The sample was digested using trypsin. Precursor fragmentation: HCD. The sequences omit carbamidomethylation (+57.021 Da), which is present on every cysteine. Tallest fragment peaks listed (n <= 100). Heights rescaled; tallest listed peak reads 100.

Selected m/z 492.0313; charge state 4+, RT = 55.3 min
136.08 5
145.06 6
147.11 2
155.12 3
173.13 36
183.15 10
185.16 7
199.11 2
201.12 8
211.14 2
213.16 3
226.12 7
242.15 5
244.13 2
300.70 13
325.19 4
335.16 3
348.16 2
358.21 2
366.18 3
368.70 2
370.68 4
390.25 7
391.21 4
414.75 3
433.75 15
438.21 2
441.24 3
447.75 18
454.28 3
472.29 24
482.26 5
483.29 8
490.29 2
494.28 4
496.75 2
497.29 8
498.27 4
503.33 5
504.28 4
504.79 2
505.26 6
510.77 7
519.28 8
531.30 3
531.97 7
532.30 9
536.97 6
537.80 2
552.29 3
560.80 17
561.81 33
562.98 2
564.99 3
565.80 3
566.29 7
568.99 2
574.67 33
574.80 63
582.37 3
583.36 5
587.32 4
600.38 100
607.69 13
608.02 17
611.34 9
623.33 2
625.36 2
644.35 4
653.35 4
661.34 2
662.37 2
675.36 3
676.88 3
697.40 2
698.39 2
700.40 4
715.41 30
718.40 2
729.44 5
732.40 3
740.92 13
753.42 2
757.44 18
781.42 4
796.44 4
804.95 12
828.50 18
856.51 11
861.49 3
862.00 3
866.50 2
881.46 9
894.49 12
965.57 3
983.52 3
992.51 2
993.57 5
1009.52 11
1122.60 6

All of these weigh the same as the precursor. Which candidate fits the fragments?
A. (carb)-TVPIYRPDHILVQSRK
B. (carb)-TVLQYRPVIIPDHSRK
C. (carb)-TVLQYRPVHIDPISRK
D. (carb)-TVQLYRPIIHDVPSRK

C, that is, (carb)-TVLQYRPVHIDPISRK. The number of matched b and y ions is 7 for A, 13 for B, 20 for C and 9 for D.

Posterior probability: 0.99
Ions assigned:
* 147.11 = y1 +K
* 390.25 = y3 +SR
* 503.33 = y4 +I
* 600.38 = y5 +P
* 300.70 = y5 2+
* 715.41 = y6 +D
* 358.21 = y6 2+
* 828.50 = y7 +I
* 414.75 = y7 2+
* 965.57 = y8 +H
* 483.29 = y8 2+
* 740.92 = y12 2+
* 494.28 = y12 3+
* 804.95 = y13 2+ +Q
* 536.97 = y13 3+
* 861.49 = y14 2+ +L
* 574.67 = y14 3+
* 607.69 = y15 3+ +V
* 145.06 = b1 +(carb)-T
* 244.13 = b2 +V
* 582.37 = y5-H2O
* 583.36 = y5-NH3
* 697.40 = y6-H2O
* 698.39 = y6-NH3
* 732.40 = y12-NH3 2+
* 796.44 = y13-NH3 2+
* 226.12 = b2-H2O
* 983.52 = b8-NH3
* 560.80 = b9-NH3 2+
* 173.13 = internal IS-CO
* 183.15 = internal PI-CO
* 185.16 = internal VL-CO
* 201.12 = internal IS
* 211.14 = internal PI
* 213.16 = internal VL
* 242.15 = internal LQ
* 366.18 = internal HID
* 454.28 = internal PISR
* 504.28 = internal VLQY
* 136.08 = imm Y
* 608.02 = y15 3+ M+1